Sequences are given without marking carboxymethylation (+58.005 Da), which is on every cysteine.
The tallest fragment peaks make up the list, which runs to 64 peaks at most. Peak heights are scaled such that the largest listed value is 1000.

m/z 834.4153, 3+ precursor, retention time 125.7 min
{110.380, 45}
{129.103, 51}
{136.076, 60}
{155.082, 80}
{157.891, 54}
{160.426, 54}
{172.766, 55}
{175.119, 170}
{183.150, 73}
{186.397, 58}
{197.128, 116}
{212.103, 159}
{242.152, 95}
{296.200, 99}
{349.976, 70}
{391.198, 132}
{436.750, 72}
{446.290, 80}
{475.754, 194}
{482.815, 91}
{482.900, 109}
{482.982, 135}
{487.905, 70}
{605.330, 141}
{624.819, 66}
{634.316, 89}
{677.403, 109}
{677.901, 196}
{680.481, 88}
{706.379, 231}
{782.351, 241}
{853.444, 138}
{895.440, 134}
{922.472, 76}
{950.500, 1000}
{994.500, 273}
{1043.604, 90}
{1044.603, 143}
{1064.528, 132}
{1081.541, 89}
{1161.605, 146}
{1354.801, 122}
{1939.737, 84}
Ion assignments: y1 +R 175.119, y3 +TD 391.198, y5 +TL 605.330, y6 +T 706.379, y7 +F 853.444, y8 +P 950.500, y8^2 475.754, y9 +N 1064.528, y10 +P 1161.605, b6 782.351, b7 +I 895.440, b8 +V 994.500, b9 +S 1081.541, internal GP 155.082, internal PN 212.103, imm Y 136.076
Candidates:
1. [+27.9949]-EYQPHVIVSTTGPNPFTTLTDR, 0.85
2. none of these, 0.15
Molecular formula: C111H169N29O37
Monoisotopic mass: 2500.2234 Da
Error: +0.3 ppm
Intensity explained: 58%
Cleavages seen: 12 of 21
Protein: Alpha-adducin (ADD1, P35611)
Position in protein: 549-570

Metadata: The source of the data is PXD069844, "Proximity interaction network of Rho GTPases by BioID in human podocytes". Source species: Homo sapiens. The digesting enzyme was trypsin. The spectra were recorded on Orbitrap Fusion.